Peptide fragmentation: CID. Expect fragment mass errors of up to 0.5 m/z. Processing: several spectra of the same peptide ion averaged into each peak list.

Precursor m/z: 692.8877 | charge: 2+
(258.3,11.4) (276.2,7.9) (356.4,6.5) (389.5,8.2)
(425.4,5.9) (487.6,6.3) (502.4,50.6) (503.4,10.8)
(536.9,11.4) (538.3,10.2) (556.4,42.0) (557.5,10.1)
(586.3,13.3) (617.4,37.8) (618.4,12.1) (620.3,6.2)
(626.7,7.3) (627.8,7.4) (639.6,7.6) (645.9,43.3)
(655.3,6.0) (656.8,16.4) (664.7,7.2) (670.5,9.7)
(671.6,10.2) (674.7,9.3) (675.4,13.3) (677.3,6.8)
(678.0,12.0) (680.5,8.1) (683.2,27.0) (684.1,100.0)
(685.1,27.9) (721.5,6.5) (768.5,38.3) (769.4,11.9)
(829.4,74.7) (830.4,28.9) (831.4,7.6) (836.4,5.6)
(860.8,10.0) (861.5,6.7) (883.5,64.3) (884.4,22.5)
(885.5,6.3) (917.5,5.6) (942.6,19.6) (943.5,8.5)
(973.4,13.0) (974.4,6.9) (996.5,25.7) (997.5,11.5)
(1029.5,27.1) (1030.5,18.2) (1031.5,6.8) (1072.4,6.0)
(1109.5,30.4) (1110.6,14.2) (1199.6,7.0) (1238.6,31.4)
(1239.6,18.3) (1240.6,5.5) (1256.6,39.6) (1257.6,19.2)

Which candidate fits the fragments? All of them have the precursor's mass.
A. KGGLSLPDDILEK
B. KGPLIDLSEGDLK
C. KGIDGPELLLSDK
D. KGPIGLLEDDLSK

A, which is KGGLSLPDDILEK. Matched b and y ions by option: 17 for A, 4 for B, 4 for C and 4 for D.

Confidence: 99%
Explained peaks: 276.2: y2, 502.4: y4, 617.4: y5, 829.4: y7, 942.6: y8, 1029.5: y9, 1199.6: y11, 1256.6: y12, 356.4: b4, 556.4: b6, 768.5: b8, 883.5: b9, 996.5: b10, 1109.5: b11, 1238.6: b12, 258.3: y2-H2O, 425.4: b5-H2O, 538.3: b6-H2O, 684.1: p-H2O²⁺, 503.4: y4+i, 557.5: b6+i, 618.4: y5+i, 769.4: b8+i, 830.4: y7+i, 884.4: b9+i, 943.5: y8+i, 997.5: b10+i, 1030.5: y9+i, 1110.6: b11+i, 1239.6: b12+i, 1257.6: y12+i